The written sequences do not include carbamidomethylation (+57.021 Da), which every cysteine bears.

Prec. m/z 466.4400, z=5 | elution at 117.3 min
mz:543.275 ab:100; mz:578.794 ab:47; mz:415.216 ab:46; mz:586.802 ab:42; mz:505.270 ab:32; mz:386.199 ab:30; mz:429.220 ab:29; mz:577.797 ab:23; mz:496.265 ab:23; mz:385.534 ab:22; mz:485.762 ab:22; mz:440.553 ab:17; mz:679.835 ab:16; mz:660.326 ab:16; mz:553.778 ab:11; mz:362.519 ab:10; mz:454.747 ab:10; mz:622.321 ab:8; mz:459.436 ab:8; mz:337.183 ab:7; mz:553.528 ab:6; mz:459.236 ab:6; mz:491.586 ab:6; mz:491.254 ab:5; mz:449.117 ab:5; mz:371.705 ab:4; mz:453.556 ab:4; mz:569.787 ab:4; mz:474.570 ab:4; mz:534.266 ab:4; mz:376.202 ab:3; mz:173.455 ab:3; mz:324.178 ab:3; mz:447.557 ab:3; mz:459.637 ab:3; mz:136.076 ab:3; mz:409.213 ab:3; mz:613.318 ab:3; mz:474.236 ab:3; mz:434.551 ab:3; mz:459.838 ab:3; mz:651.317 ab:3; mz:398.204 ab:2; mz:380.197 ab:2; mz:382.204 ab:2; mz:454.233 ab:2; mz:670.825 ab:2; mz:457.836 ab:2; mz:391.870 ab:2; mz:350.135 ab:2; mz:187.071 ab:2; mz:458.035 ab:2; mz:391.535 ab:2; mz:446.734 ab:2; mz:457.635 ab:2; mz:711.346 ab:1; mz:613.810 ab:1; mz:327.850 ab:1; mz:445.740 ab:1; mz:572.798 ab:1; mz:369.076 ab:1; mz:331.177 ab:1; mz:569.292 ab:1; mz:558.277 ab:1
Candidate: VPRPEDTLTYADLDMVHLSR, probability 0.90
PTMs: none; Elemental formula: C101H162N28O33S; Precursor neutral mass: 2327.164 Da
Labelled peaks: 136.08 is imm Y | 187.07 is int. AD | 324.18 is y8^3 | 350.14 is int. YAD | 362.52 is y9^3 | 371.71 is y6^2 | 386.20 is y10^3 | 398.20 is b7^2 | 429.22 is y7^2 | 440.55 is y11^3 | 445.74 is b8-H2O^2 | 454.75 is b8^2 | 474.24 is y12^3 | 474.57 is y12^3 M+1 | 485.76 is y8^2 | 496.27 is b9-H2O^2 | 505.27 is b9^2 | 534.27 is y9-H2O^2 | 543.28 is y9^2 | 569.79 is y10-H2O^2 | 577.80 is b10-H2O^2 | 578.79 is y10^2 | 586.80 is b10^2 | 613.32 is b11-H2O^2 | 613.81 is b11-NH3^2 | 622.32 is b11^2 | 651.32 is y11-H2O^2 | 660.33 is y11^2 | 670.83 is b12-H2O^2 | 679.84 is b12^2

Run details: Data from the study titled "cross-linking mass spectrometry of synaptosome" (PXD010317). Sample organism: Mus musculus. Synaptosomes/microsomes isolated by sucrose-gradient centrifugation, cross-linked with 1 mM DSSO, reduced, alkylated, Lys-C/trypsin digested, SCX fractionated; C18 reversed-phase LC on Orbitrap with CID-MS2-MS3-ETD-MS2 acquisition. The protease used was trypsin. Run on LTQ Orbitrap Elite, fragmented with CID.